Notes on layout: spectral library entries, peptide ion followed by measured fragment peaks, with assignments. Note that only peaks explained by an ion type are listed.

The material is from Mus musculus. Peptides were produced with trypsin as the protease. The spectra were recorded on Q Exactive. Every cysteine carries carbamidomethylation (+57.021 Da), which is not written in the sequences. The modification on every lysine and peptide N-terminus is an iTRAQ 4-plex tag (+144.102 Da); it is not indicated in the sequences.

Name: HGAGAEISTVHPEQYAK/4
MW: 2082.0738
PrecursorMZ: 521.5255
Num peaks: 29
102.055 6 immonium E
110.071 36 immonium H
136.076 10 immonium Y
145.108 21 tag ion
227.102 4 internal-PE
234.128 5 b4++
235.119 4 internal-HP
237.135 4 internal-VH
282.168 4 b1+
291.215 100 y1+
334.167 6 b6++
338.182 4 internal-TVH
355.161 6 internal-PEQ
362.252 16 y2+
410.227 7 b3+
425.214 9 internal-STVH
440.239 5 y6++
467.248 24 b4+
499.762 10 y7-H2O++
508.768 7 y7++
510.293 6 a5+
525.315 10 y3+
538.286 27 b5+
636.349 7 y4-NH3+
639.333 4 a6+
652.342 11 y10++
667.329 35 b6+
782.415 5 y5+
879.470 59 y6+
P(correct): 99%

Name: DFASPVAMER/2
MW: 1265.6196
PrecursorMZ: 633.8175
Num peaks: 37
120.081 5 immonium F
145.108 31 tag ion
158.092 9 y1-NH3+
169.134 9 internal-PV-CO
175.119 68 y1+
197.129 8 internal-PV
260.136 93 b1+
261.090 6 internal-ME
268.166 16 internal-PVA
284.160 5 internal-SPV
287.134 10 y2-NH3+
304.162 6 y2+
355.197 9 internal-ASPV
379.210 16 a2+
399.207 5 internal-PVAM
407.205 36 b2+
418.175 9 y3-NH3+
435.202 8 y3+
450.246 15 a3+
460.230 8 b3-H2O+
478.242 34 b3+
489.213 8 y4-NH3+
506.239 14 y4+
528.249 7 internal-PVAME
537.279 11 a4+
547.264 34 b4-H2O+
565.274 33 b4+
605.307 9 y5+
624.816 5 p-H2O++
685.334 14 y6-NH3+
702.360 100 y6+
761.395 14 b6+
772.366 6 y7-NH3+
789.393 69 y7+
832.432 13 b7+
860.430 59 y8+
1007.498 96 y9+
P(correct): 99%